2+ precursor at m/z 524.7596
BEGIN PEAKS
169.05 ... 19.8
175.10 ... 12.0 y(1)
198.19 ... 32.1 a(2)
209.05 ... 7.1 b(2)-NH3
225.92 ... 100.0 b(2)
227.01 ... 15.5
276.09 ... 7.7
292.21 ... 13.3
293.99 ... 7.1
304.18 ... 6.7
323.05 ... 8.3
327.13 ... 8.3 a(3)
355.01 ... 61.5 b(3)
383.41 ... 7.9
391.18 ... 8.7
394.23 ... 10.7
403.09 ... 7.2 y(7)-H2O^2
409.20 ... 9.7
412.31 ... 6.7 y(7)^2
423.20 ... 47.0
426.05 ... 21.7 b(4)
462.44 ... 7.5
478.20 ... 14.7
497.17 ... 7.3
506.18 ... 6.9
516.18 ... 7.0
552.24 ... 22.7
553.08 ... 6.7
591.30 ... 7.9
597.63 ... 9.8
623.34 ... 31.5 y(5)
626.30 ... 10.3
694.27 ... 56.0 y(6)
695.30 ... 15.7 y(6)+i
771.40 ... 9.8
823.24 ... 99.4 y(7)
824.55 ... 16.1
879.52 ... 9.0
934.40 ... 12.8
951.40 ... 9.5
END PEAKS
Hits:
* QPEALGYDR (prob. 0.70)
* PQEALGYDR (prob. 0.25)
The order of two neighbouring residues is in doubt.
Observed mass: 1047.505 Da

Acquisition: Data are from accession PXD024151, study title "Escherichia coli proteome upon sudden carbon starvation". The sample material stems from Escherichia coli. The sample: material: cells. The digestion used trypsin. Instrument and fragmentation method: LTQ Orbitrap Elite, CID. Fragment tolerance: 0.5 m/z.